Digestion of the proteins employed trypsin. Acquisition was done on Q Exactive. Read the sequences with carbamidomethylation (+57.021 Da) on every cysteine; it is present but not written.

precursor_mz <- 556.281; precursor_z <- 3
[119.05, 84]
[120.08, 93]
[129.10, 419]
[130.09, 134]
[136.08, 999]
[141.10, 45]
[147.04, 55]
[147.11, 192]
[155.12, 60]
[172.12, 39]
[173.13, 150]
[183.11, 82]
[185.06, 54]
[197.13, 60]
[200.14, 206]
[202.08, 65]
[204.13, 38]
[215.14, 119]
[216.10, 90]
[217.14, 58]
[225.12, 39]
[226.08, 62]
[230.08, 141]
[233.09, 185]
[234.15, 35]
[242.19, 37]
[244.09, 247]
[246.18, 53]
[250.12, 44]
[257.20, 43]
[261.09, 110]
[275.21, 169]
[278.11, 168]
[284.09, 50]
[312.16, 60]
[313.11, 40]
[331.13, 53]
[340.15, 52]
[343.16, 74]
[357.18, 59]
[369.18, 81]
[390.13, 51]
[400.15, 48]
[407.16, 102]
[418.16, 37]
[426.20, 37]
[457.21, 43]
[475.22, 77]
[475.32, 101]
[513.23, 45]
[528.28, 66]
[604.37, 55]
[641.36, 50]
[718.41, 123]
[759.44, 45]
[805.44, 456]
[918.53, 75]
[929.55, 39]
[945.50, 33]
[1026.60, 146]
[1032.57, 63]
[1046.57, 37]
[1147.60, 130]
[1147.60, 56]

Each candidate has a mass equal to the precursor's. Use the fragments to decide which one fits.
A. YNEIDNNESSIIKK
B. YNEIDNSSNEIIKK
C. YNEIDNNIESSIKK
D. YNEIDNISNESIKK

YNEIDNISNESIKK, choice D. Count the b and y ions that match: 7 for A, 7 for B, 8 for C and 11 for D.

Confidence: 0.99
Peak assignments: immonium Y = 136.08, y7 = 805.44, y1-H2O = 129.10, internal-NE = 244.09, y1 = 147.11, y2 = 275.21, b2 = 278.11, internal-DN = 230.08, y1-NH3 = 130.09, y10 = 1147.60, y6 = 718.41, b2-NH3 = 261.09, b3 = 407.16, y4 = 475.32, internal-NE-CO = 216.10, y8 = 918.53, internal-IDN = 343.16, internal-SN = 202.08, y9 = 1032.57, internal-NE-H2O = 226.08, internal-NEI = 357.18, y5 = 604.37, internal-SNE = 331.13, b3-NH3 = 390.13, a2 = 250.12, y2-H2O = 257.20, internal-SNE-H2O = 313.11, internal-SNES = 418.16, internal-IK = 242.19